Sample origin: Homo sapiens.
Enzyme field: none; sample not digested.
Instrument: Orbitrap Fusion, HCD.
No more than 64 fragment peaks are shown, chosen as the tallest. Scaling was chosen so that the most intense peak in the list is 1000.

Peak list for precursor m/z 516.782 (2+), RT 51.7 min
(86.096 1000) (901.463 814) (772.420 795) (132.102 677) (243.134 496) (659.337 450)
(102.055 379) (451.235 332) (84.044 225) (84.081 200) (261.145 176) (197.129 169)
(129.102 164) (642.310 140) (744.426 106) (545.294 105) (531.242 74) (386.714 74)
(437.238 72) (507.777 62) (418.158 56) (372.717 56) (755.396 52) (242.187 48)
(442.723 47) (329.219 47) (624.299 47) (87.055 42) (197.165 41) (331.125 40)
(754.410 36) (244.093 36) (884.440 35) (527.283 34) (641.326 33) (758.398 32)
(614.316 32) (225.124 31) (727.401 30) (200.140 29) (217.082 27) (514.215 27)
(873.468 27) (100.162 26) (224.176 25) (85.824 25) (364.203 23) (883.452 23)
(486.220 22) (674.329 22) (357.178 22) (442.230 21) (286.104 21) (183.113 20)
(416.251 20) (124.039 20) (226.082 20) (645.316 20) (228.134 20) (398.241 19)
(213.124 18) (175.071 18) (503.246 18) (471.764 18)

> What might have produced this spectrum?
KLSSENIEL
Confidence in the match: 0.99

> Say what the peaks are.
132.102 = y1 +L | 261.145 = y2 +E | 242.187 = b2 +KL | 329.219 = b3 +S | 416.251 = b4 +S | 545.294 = b5 +E | 659.337 = b6 +N | 772.420 = b7 +I | 386.714 = b7²⁺ | 901.463 = b8 +E | 451.235 = b8²⁺ | 243.134 = y2-H2O | 224.176 = b2-H2O | 398.241 = b4-H2O | 527.283 = b5-H2O | 641.326 = b6-H2O | 642.310 = b6-NH3 | 754.410 = b7-H2O | 755.396 = b7-NH3 | 883.452 = b8-H2O | 884.440 = b8-NH3 | 442.230 = b8-H2O²⁺ | 442.723 = b8-NH3²⁺ | 744.426 = a7 | 873.468 = a8 | 507.777 = p-H2O²⁺ | 175.071 = internal-SS | 200.140 = internal-NI-CO | 217.082 = internal-SE | 226.082 = internal-EN-H2O | 228.134 = internal-NI | 244.093 = internal-EN | 331.125 = internal-SEN | 357.178 = internal-ENI | 418.158 = internal-SSEN | 486.220 = internal-ENIE | 84.044 = immonium E-H2O | 84.081 = immonium K-NH3 | 86.096 = immonium L/I | 87.055 = immonium N | 102.055 = immonium E

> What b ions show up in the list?
b2, b3, b4, b5, b6, b7 and b8.

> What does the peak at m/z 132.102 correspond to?
The peak at m/z 132.102 belongs to y1, i.e. the last residue (L), charge 1+.

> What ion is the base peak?
m/z 86.096 corresponds to immonium L/I, i.e. the immonium ion of leucine or isoleucine.

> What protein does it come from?
Centrosomal protein of 290 kDa (CEP290, O15078), residues 2067 to 2075.